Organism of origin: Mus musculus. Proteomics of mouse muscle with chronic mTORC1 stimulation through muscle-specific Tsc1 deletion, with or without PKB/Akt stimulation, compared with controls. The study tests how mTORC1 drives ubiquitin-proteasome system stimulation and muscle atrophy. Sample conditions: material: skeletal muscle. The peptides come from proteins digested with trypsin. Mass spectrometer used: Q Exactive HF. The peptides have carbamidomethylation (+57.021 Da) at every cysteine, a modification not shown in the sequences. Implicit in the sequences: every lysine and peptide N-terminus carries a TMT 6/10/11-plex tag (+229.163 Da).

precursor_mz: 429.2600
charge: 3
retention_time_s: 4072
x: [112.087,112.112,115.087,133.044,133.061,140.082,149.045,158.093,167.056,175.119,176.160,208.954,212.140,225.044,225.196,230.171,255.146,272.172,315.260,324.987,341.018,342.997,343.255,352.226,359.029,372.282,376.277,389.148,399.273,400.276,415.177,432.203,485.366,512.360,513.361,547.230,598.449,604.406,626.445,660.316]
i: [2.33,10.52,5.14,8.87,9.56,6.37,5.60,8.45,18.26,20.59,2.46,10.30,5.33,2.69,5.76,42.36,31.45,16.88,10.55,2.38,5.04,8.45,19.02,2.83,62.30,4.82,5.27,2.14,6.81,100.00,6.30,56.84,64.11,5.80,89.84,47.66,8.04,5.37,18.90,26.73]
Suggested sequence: LGLLLDCPR
Posterior probability: 90%
Mods: only the fixed ones; Elemental formula: C54[13C]4H101N14[15N]O15S; Precursor error: +12.0 ppm; Intensity explained: 76%; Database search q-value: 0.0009; Neutral mass: 1284.758 Da
Fragment assignments: 112.087 = imm(R-NH3); 133.044 = imm(C(cam)); 158.093 = y1-NH3; 175.119 = y1; 230.171 = intact tag; 255.146 = y2-NH3; 272.172 = y2; 315.260 = a1; 343.255 = b1; 372.282 = a2; 389.148 = internal LDC; 400.276 = b2; 415.177 = y3-NH3; 432.203 = y3; 485.366 = a3; 513.361 = b3; 547.230 = y4; 598.449 = a4; 626.445 = b4; 660.316 = y5